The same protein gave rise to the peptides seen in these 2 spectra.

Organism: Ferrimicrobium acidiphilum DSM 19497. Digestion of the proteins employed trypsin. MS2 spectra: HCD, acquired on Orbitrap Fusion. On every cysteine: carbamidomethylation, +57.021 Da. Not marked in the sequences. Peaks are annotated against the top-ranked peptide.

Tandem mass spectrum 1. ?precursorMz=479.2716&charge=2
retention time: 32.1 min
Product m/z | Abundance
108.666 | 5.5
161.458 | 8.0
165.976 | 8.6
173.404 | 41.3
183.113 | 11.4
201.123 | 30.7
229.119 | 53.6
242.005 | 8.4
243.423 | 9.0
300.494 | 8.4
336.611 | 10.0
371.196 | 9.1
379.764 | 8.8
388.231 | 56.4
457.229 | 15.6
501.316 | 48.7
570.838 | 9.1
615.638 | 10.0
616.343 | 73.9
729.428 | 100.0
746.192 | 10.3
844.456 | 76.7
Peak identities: a2 (201.12) | b2 (229.12) | y4 (388.23) | b4 (457.23) | y5 (501.32) | y6 (616.34) | y7 (729.43) | y8 (844.46)
Likeliest peptide: LDLN[Deamidated]LGGVR
Match confidence: 99%

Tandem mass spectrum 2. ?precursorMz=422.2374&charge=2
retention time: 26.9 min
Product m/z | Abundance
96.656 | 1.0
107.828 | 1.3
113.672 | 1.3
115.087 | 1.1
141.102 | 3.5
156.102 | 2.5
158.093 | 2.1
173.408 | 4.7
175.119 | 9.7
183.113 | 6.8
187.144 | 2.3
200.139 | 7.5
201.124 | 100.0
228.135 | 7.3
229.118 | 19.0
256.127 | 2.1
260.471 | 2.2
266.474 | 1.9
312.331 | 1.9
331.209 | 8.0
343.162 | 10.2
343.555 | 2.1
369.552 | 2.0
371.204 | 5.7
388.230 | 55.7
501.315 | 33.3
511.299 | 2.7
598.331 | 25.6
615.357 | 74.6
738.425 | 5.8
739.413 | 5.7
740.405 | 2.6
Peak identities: y1-NH3 (158.09) | y1 (175.12) | LN-CO internal (200.14) | a2 (201.12) | LN internal (228.14) | b2 (229.12) | y3 (331.21) | b3 (343.16) | y4-NH3 (371.20) | y4 (388.23) | y5 (501.32) | y6-NH3 (598.33) | y6 (615.36)
Likeliest peptide: DLNLGGVR
Match confidence: 99%

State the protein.
Small ribosomal subunit protein uS2 (rpsB, A0A0D8FWS9).

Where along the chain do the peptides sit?
LDLNLGGVR (147-155), DLNLGGVR (148-155).

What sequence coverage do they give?
They cover 4% of the protein, 9 of its 245 residues.